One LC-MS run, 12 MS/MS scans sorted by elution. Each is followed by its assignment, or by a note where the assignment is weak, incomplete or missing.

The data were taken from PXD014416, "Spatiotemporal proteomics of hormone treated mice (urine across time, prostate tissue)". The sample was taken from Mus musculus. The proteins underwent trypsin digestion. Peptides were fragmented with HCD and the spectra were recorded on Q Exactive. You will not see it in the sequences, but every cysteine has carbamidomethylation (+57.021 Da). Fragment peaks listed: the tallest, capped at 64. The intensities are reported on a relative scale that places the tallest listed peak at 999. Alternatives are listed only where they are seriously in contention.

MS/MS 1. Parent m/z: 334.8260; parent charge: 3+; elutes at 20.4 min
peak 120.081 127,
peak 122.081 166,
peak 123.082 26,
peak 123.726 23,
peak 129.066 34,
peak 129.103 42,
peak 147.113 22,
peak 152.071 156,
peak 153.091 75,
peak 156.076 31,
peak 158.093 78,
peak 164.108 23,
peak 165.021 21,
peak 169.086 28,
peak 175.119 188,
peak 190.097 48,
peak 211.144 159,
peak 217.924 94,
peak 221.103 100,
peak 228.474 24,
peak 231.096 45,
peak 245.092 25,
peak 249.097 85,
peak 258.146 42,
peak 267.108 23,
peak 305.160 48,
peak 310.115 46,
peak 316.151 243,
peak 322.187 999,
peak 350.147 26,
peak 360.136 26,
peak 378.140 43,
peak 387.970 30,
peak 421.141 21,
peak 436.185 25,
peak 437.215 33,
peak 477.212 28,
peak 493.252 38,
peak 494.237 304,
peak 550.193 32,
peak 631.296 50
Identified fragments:
imm. F: 120.081
y1-NH3: 158.093
y1: 175.119
EH-H2O internal: 249.097
EH internal: 267.108
y2-NH3: 305.160
HGN(deam) internal: 310.115
y5 2+: 316.151
y2: 322.187
y7-H2O 2+: 436.185
y3: 437.215
y4-NH3: 477.212
y4: 494.237
y5: 631.296
Top candidate: IEEHGN(deam)FR - near certain
Modified residues: deamidation on N6
Chemical formula: C43H63N13O15
Theoretical neutral mass: 1001.4567 Da
Observed mass: 1001.456 Da

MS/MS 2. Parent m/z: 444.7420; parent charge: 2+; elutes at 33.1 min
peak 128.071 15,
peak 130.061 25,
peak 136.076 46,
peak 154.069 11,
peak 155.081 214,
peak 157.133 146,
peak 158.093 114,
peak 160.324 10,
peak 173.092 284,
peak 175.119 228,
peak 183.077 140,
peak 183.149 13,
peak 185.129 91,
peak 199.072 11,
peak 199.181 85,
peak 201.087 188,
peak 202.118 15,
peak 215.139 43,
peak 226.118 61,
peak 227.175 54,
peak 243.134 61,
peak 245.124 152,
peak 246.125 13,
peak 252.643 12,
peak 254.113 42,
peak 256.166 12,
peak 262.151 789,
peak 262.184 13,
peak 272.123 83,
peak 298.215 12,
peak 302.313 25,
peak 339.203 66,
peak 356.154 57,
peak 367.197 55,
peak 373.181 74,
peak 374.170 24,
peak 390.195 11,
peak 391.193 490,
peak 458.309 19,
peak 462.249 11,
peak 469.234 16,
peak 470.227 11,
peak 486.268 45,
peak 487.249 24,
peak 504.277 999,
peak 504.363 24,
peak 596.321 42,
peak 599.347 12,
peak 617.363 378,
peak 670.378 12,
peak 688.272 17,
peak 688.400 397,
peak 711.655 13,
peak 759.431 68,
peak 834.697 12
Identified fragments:
AL-CO internal: 157.133
y1-NH3: 158.093
a2: 173.092
y1: 175.119
b2-H2O: 183.077
AL internal: 185.129
LL-CO internal: 199.181
b2: 201.087
LE-CO internal: 215.139
LL internal: 227.175
LE internal: 243.134
y2-NH3: 245.124
y4 2+: 252.643
b3-H2O: 254.113
AAL internal: 256.166
y2: 262.151
b3: 272.123
ALL internal: 298.215
b4-H2O: 367.197
y3-H2O: 373.181
y3-NH3: 374.170
y3: 391.193
y4-H2O: 486.268
y4-NH3: 487.249
y4: 504.277
y5-H2O: 599.347
y5: 617.363
y6: 688.400
y7: 759.431
Top candidate: EAALLESR - near certain
Modified residues: none
Chemical formula: C37H65N11O14
Theoretical neutral mass: 887.4712 Da
Protein: Meprin A subunit alpha (Mep1a, P28825)
Observed mass: 887.469 Da

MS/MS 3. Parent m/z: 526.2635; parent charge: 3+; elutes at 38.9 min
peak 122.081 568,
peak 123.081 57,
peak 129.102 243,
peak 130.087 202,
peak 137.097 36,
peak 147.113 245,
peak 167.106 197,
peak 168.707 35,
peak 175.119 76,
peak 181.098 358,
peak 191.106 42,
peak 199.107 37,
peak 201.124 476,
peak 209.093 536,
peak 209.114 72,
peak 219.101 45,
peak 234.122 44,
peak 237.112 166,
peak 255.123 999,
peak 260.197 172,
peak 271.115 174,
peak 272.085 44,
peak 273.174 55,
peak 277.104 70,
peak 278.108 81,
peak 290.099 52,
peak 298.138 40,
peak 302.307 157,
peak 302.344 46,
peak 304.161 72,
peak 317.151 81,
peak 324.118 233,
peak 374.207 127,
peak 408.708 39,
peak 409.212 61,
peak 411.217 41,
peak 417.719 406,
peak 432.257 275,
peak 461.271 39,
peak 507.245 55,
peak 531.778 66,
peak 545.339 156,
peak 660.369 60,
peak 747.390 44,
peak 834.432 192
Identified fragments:
y1: 175.119
y6 2+: 374.207
y7 2+: 417.719
y3: 432.257
y5: 660.369
y7: 834.432
Top candidate: ERPSSWSSLDQ(deam)KR - toss-up
Observed mass: 1575.769 Da

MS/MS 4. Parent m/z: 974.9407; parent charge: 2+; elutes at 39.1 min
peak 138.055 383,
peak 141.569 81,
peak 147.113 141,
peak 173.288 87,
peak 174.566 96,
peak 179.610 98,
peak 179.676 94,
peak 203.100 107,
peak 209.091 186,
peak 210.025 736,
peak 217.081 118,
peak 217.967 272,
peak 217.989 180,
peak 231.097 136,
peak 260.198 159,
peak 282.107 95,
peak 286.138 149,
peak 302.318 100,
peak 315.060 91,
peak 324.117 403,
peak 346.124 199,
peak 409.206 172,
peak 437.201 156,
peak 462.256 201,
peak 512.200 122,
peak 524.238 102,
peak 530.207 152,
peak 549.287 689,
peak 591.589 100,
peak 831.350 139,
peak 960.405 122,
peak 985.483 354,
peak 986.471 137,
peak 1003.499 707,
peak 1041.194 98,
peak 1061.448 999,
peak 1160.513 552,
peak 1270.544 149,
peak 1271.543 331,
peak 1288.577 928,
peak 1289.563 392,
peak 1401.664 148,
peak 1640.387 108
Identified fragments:
a2: 203.100
b2: 231.097
b3: 346.124
b5-H2O: 530.207
y8: 831.350
y9: 960.405
y10: 1061.448
y11: 1160.513
y12-NH3: 1271.543
y12: 1288.577
y13: 1401.664
Top candidate: TEDTTIQVTEN(-nh3)GESSQAR - toss-up; alternatively TEDTTIQVTENGESSQ(-nh3)AR - long shot
Observed mass: 1947.867 Da

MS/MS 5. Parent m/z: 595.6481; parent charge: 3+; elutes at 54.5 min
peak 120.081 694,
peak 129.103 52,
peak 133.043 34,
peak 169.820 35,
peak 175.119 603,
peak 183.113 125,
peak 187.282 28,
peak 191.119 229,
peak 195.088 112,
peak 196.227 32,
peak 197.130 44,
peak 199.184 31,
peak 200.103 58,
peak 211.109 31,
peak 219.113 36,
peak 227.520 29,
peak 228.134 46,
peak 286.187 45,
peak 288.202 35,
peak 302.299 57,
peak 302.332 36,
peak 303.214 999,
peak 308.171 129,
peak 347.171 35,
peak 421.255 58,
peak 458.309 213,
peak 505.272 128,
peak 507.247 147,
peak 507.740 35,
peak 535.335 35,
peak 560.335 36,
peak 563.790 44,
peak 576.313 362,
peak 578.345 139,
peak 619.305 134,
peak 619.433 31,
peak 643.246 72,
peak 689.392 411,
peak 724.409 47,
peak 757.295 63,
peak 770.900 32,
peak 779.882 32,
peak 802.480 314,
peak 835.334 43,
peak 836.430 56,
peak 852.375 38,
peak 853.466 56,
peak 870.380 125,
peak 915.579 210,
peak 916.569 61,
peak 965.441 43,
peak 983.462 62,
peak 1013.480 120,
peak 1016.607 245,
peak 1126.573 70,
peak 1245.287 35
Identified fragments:
y1: 175.119
b2-NH3: 211.109
b2: 228.134
y2-NH3: 286.187
y2: 303.214
y4: 505.272
y5: 576.313
y6: 689.392
y13-NH3 2+: 770.900
y7: 802.480
y14 2+: 836.430
b7-H2O: 852.375
b7: 870.380
y8: 915.579
b8-H2O: 965.441
b8: 983.462
y9: 1016.607
Top candidate: INGEW(diox)HTIILASDKR - very likely
Modified residues: dioxidation on W5
Chemical formula: C78H125N23O25
Theoretical neutral mass: 1783.9217 Da
Observed mass: 1783.922 Da

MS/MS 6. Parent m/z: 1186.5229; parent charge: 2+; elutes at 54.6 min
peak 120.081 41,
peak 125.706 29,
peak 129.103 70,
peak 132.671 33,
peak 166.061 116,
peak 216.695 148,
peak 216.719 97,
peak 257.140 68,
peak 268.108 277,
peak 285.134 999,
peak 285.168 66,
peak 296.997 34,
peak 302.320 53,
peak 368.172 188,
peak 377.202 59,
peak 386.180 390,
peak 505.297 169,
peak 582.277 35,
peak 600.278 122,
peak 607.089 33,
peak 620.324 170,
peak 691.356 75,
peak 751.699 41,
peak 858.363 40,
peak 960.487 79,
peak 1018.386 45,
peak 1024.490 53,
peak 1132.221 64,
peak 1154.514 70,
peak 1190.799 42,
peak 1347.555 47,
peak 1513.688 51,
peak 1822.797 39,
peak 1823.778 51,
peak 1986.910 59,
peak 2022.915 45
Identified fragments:
imm. F: 120.081
y1-H2O: 129.103
a2: 257.140
b2: 285.134
b3-H2O: 368.172
y3: 377.202
b3: 386.180
y4: 505.297
b5: 600.278
y5: 620.324
y6: 691.356
b7: 858.363
b8: 1018.386
y9: 1024.490
b11: 1347.555
y13: 1513.688
y16-CH4SO: 1822.797
y18-CH4SO: 2022.915
Top candidate: FHTVDEECSELSM(ox)VADKTEK as its M+1 isotope - near certain
Modified residues: oxidation on M13
Chemical formula: C98H155N25O39S2
Theoretical neutral mass: 2370.0355 Da
Protein: Major urinary protein 14 (Mup14, B8JI96)
Observed mass: 2371.031 Da (M+1 peak)

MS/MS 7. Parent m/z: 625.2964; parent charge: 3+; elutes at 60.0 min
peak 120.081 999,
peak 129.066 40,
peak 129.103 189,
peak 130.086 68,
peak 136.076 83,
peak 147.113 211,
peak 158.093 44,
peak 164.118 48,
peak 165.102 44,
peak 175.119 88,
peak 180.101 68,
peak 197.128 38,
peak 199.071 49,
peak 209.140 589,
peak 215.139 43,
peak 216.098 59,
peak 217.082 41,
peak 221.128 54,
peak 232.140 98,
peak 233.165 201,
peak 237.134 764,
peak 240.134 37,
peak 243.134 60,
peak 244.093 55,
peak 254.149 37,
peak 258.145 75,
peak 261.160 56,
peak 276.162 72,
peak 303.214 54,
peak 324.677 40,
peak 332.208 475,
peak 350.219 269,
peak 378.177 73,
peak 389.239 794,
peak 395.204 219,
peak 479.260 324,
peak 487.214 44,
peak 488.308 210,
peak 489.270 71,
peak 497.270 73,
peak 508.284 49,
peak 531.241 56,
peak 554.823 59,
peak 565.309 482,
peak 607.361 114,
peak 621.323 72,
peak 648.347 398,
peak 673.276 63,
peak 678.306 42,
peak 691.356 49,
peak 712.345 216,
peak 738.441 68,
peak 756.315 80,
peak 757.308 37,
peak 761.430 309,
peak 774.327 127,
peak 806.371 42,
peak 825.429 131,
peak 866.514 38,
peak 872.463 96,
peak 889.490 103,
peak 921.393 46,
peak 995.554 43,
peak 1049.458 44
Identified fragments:
imm. F: 120.081
imm. Y: 136.076
y1-NH3: 158.093
y1: 175.119
a2: 216.098
y2: 232.140
b2: 244.093
y3-NH3: 378.177
y3: 395.204
b4: 487.214
y4: 508.284
y5: 565.309
y6-CH4SO: 648.347
b6: 673.276
y6: 712.345
b7-H2O: 756.315
y7-CH4SO: 761.430
b7: 774.327
y7: 825.429
y8-CH4SO: 889.490
b8: 921.393
b9: 1049.458
Top candidate: NEKDGETFQLM(ox)GLYGR - near certain
Modified residues: oxidation on M11
Chemical formula: C80H124N22O28S
Theoretical neutral mass: 1872.8676 Da
Observed mass: 1872.867 Da

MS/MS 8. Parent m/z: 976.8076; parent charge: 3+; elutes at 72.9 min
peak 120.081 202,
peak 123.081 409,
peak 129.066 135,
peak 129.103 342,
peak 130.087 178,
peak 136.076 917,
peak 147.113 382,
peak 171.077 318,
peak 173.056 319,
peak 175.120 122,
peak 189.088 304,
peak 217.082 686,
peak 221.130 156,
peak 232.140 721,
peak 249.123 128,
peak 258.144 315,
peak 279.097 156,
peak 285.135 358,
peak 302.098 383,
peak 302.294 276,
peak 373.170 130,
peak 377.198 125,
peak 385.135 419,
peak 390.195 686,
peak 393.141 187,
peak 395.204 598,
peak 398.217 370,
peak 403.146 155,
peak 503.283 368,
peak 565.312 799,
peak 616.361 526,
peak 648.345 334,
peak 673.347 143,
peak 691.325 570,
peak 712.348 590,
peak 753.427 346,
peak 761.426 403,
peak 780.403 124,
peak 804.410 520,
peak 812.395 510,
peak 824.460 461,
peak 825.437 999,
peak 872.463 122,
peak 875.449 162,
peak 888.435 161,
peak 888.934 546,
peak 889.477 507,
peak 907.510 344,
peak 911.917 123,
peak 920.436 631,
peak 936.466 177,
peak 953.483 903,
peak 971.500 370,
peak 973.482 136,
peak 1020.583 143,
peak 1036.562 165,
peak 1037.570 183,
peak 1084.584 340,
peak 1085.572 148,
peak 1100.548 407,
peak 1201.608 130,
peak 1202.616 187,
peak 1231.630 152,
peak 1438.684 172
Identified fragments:
imm. F: 120.081
imm. Y: 136.076
y1: 175.120
y2: 232.140
DGE internal: 302.098
EKD internal: 373.170
y3: 395.204
DGET internal: 403.146
y5: 565.312
y6-CH4SO: 648.345
y6: 712.348
y7: 825.437
y8-NH3: 936.466
y8: 953.483
y9-CH4SO: 1036.562
y9-CH4SO 13C: 1037.570
y9: 1100.548
y10: 1201.608
y10 13C: 1202.616
Top candidate: DNFLMAHLINEKDGETFQLM(ox)GLYGR - very likely
Modified residues: oxidation on M20
Chemical formula: C129H198N34O40S2
Theoretical neutral mass: 2927.3946 Da
Observed mass: 2927.401 Da

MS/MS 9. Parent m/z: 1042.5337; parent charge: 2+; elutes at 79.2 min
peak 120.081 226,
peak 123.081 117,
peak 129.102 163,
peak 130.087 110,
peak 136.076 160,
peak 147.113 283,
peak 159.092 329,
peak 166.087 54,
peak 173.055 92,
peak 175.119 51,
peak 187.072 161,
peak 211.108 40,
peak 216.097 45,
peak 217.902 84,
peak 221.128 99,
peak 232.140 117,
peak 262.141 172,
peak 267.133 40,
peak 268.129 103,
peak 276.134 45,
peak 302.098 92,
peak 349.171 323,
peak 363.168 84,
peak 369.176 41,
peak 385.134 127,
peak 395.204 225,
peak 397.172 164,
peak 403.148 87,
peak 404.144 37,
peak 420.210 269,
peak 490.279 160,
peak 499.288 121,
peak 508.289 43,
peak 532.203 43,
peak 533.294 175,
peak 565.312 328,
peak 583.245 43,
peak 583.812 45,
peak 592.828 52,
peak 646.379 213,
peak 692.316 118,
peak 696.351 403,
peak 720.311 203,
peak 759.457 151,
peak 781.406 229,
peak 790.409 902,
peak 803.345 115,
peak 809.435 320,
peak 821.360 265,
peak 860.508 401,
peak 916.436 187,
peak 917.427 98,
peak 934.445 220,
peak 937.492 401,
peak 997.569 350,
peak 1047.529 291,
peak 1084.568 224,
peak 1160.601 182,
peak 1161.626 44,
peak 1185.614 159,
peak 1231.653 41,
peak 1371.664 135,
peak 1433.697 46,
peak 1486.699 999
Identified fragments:
imm. F: 120.081
imm. Y: 136.076
y1: 175.119
y2: 232.140
DGE internal: 302.098
y3: 395.204
DGET internal: 403.148
y4-H2O: 490.279
y4: 508.289
y5: 565.312
y6: 696.351
y7: 809.435
y8: 937.492
y9: 1084.568
y10: 1185.614
y12: 1371.664
y13: 1486.699
Top candidate: LINEKDGETFQLMGLYGR - very likely
Modified residues: none
Chemical formula: C92H146N24O29S
Theoretical neutral mass: 2083.0408 Da
Observed mass: 2083.053 Da

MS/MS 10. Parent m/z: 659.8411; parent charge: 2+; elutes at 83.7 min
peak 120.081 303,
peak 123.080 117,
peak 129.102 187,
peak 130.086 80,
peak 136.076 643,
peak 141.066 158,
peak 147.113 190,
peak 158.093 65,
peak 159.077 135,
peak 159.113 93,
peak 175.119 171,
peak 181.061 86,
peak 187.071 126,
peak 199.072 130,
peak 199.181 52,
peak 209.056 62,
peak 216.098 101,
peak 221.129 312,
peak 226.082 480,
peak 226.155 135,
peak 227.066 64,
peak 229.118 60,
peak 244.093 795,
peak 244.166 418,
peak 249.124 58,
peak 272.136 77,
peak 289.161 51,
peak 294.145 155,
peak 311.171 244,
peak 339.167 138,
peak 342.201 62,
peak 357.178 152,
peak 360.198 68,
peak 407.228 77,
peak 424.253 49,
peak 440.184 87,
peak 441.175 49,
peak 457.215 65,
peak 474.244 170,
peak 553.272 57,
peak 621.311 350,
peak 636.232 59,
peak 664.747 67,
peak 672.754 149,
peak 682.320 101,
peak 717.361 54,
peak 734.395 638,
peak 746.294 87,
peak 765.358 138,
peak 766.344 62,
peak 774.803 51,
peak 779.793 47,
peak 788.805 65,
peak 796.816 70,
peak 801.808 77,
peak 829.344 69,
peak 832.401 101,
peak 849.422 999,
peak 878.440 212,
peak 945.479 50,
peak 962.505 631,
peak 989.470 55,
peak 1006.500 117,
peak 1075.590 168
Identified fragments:
imm. F: 120.081
y1-NH3: 158.093
y1: 175.119
a2: 216.098
b2-H2O: 226.082
b2-NH3: 227.066
ID internal: 229.118
b2: 244.093
y2-NH3: 272.136
y2: 289.161
b3-H2O: 339.167
IID internal: 342.201
b3: 357.178
y3: 360.198
y4-NH3: 457.215
y4: 474.244
y5: 621.311
y6-NH3: 717.361
y6: 734.395
y7-NH3: 832.401
y7: 849.422
y8-NH3: 945.479
y8: 962.505
y9: 1075.590
Top candidate: ENIIDLFNANR - likely
Observed mass: 1317.668 Da

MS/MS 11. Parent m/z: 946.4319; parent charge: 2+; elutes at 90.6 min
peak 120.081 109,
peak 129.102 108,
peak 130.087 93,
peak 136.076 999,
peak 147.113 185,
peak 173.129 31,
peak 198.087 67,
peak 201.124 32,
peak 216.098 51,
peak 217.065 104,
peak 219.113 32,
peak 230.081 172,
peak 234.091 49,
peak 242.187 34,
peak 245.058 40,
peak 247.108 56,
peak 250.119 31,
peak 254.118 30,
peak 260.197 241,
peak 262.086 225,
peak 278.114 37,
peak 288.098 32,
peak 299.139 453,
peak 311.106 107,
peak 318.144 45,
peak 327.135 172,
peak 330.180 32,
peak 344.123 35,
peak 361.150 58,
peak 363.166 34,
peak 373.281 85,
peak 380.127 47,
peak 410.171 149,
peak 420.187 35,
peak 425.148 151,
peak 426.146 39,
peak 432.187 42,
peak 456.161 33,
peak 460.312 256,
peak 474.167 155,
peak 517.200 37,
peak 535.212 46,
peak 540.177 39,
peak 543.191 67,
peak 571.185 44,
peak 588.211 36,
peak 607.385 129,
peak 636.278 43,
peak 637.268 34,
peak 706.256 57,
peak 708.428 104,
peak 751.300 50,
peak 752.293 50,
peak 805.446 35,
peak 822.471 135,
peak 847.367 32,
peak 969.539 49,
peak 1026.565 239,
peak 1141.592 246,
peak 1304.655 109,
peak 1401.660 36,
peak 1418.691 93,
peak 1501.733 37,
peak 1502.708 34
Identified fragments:
imm. F: 120.081
y1-H2O: 129.102
y1-NH3: 130.087
imm. Y: 136.076
y1: 147.113
SI-CO internal: 173.129
NT-H2O internal: 198.087
SI internal: 201.124
NT internal: 216.098
M(ox)N-CO internal: 234.091
y2-H2O: 242.187
NY-CO internal: 250.119
y2: 260.197
M(ox)N internal: 262.086
NY internal: 278.114
a2: 299.139
YM(ox) internal: 311.106
b2: 327.135
FNT internal: 363.166
y3: 373.281
b3-CH4SO: 410.171
GFNT internal: 420.187
YM(ox)N internal: 425.148
b3-H2O: 456.161
y4: 460.312
b3: 474.167
M(ox)NYD internal: 540.177
b4-NH3: 571.185
b4: 588.211
y5: 607.385
y6: 708.428
y7-NH3: 805.446
y7: 822.471
y8: 969.539
y9: 1026.565
y10: 1141.592
y11: 1304.655
y12-NH3: 1401.660
y12: 1418.691
y13-CH4SO: 1501.733
Top candidate: YYM(ox)NYDGFNTFSILK - near certain
Modified residues: oxidation on M3
Chemical formula: C89H122N18O26S
Theoretical neutral mass: 1890.8498 Da
Protein: Major urinary protein 3 (Mup3, P04939)
Observed mass: 1890.849 Da

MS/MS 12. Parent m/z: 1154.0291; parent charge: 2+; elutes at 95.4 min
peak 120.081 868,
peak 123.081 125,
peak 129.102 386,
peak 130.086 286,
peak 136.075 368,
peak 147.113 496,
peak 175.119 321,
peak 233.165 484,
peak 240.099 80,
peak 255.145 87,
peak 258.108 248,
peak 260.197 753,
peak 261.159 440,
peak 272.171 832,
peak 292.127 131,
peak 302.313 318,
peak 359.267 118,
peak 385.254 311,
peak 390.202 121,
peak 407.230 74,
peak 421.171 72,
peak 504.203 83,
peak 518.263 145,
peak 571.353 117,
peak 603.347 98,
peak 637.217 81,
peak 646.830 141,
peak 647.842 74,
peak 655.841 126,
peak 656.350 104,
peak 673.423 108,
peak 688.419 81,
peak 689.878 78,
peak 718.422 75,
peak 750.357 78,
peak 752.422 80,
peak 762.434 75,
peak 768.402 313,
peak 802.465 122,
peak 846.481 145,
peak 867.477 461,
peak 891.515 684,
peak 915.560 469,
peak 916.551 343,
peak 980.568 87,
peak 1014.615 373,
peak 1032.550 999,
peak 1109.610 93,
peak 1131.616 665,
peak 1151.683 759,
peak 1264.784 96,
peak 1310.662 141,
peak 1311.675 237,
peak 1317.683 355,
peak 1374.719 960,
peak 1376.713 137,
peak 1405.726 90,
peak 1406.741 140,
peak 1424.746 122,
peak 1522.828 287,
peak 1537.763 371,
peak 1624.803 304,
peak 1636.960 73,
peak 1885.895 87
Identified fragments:
imm. F: 120.081
imm. Y: 136.075
y1: 175.119
EQ-H2O internal: 240.099
y2-NH3: 255.145
EQ internal: 258.108
y2: 272.171
b3: 292.127
y3: 385.254
b4: 421.171
b5-H2O: 504.203
y5: 571.353
y6: 718.422
y7: 846.481
y9: 1032.550
y10: 1131.616
y11: 1317.683
y12: 1374.719
y13: 1537.763
y14: 1624.803
y16: 1885.895
Top candidate: SGFETCSYGWVGEQFSVIPR as its M+1 isotope - near certain
Modified residues: only the fixed ones
Chemical formula: C104H148N26O32S
Theoretical neutral mass: 2305.0474 Da
Protein: Lymphatic vessel endothelial hyaluronic acid receptor 1 (Lyve1, Q8BHC0)
Observed mass: 2306.044 Da (M+1 peak)